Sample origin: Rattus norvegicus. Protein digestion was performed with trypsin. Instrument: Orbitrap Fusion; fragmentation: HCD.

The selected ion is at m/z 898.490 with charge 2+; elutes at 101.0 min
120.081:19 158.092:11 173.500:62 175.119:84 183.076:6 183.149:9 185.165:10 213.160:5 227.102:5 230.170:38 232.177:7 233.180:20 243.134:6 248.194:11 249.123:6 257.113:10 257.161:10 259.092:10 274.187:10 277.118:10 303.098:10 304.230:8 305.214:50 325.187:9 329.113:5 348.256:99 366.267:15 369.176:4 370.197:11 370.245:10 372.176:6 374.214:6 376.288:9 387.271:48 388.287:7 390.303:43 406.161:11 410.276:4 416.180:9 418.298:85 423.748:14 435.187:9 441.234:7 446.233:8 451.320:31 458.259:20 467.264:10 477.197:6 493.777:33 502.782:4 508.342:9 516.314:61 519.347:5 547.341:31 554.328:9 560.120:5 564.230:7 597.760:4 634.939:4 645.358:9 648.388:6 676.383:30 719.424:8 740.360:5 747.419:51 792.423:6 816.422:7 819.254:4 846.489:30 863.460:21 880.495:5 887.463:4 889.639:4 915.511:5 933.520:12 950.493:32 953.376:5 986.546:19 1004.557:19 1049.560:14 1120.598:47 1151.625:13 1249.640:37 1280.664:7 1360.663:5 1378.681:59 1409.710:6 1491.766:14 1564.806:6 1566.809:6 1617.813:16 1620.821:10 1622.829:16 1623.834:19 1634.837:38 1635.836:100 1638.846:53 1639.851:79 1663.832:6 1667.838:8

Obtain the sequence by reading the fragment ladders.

The precursor at m/z 898.490 with charge 2+ has a neutral mass of 1794.965 Da.

y-ion ladder, read starting at the C-terminus, from H2O plus a proton (19.018):
y1 175.119: +156.101 = R
y2 274.187: +99.068 = V
y3 387.271: +113.084 = L/I
y4 516.314: +129.043 = E
y5 645.358: +129.044 = E
y6 792.423: +147.065 = F
y7 863.460: +71.037 = A
y8 950.493: +87.033 = S
y9 1049.560: +99.067 = V
y10 1120.598: +71.038 = A
y11 1249.640: +129.042 = E
y12 1378.681: +129.041 = E
MH+ minus the last y ion: 417.29 = L/I with the terminal +304.21

Here is the b series, read from the N-terminus and starting from a proton (1.007):
b1 418.298: +417.291 = L/I with the terminal +304.21
b2 547.341: +129.043 = E
b3 676.383: +129.042 = E
b4 747.419: +71.036 = A
b5 846.489: +99.070 = V
b6 933.520: +87.031 = S
b7 1004.557: +71.037 = A
b8 1151.625: +147.068 = F
b9 1280.664: +129.039 = E
b10 1409.710: +129.046 = E
Gap from the last b ion to MH+ - H2O: 368.25 = a gap, left open

Calculated mass 1794.969 Da; matched peptide [TMTpro]-IEEAVSAFEELVR. The mass differences alone cannot distinguish L from I.

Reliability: very high
Peak labels: 120.08 [Imm-F] | 158.09 [y1-17] | 175.12 [y1] | 185.17 [int(LV-28)] | 213.16 [int(LV)] | 243.13 [int(EL)] | 249.12 [int(FE-28)] | 257.16 [y2-17] | 259.09 [int(EE)] | 274.19 [y2] | 277.12 [int(FE)] | 305.21 [intact tag] | 370.25 [y3-17] | 372.18 [int(EEL)] | 387.27 [y3] | 390.30 [a1] | 406.16 [int(FEE)] | 418.30 [b1] | 435.19 [int(SAFE)] | 477.20 [int(AFEE)] | 516.31 [y4] | 519.35 [a2] | 547.34 [b2] | 645.36 [y5] | 648.39 [a3] | 676.38 [b3] | 719.42 [a4] | 747.42 [b4] | 792.42 [y6] | 846.49 [b5] | 863.46 [y7] | 915.51 [b6-18] | 933.52 [b6] | 950.49 [y8] | 986.55 [b7-18] | 1004.56 [b7] | 1049.56 [y9] | 1120.60 [y10] | 1151.63 [b8] | 1249.64 [y11] | 1280.66 [b9] | 1360.66 [y12-18] | 1378.68 [y12] | 1409.71 [b10]